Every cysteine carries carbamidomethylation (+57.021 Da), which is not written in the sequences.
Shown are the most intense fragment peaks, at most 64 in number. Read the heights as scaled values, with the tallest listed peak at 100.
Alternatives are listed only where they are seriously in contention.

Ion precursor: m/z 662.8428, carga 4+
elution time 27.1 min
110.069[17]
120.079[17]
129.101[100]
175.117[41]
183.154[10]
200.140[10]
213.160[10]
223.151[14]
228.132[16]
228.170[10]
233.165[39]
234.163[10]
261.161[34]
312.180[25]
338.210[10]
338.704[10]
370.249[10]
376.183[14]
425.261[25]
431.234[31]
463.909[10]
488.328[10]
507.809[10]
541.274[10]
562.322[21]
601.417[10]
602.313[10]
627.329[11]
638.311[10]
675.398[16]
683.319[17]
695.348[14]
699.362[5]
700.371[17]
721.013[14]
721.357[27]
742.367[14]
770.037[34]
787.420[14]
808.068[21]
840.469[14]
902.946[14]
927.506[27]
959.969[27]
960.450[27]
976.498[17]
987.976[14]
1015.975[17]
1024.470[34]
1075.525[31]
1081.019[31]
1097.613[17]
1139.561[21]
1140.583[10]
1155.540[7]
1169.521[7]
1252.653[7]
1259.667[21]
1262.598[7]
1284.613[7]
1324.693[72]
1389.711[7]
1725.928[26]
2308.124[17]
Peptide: KVLFLEDDDLAHIYDGELHIHR
Chance of being right: 99%
Modifications: none; Elemental formula: C120H182N32O36; Calculated mass: 2647.3395 Da; Precursor mass error: +1.0 ppm; Intensity explained: 53%; Stretches of unproven order: K1-V2, L10-A11, G16-E17
Assigned peaks: imm. H = 110.069, imm. F = 120.079, y1 = 175.117, VL internal = 213.160, b2 = 228.170, LF-28 internal = 233.165, LF internal = 261.161, y2 = 312.180, y5^2 = 338.210, y3 = 425.261, y7^2 = 431.234, y11^3 = 463.909, b4 = 488.328, y4 = 562.322, b5 = 601.417, y5 = 675.398, y17^3 = 683.319, y11^2 = 695.348, y18^3 = 721.013, y19^3 = 770.037, y13^2 = 787.420, y16^2 = 959.969, y8 = 976.498, y17-17^2 = 1015.975, y17^2 = 1024.470, b9 = 1075.525, y18^2 = 1081.019, y9 = 1139.561, y10 = 1252.653, b11 = 1259.667, y11 = 1389.711, y19 = 2308.124

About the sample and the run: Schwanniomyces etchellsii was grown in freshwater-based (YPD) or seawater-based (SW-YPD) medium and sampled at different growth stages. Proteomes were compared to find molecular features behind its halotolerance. Sample details: organism: Schwanniomyces etchellsii; strain: CECT 11406; material: yeast cells. The proteins had been digested by trypsin. MS used: TripleTOF 6600+.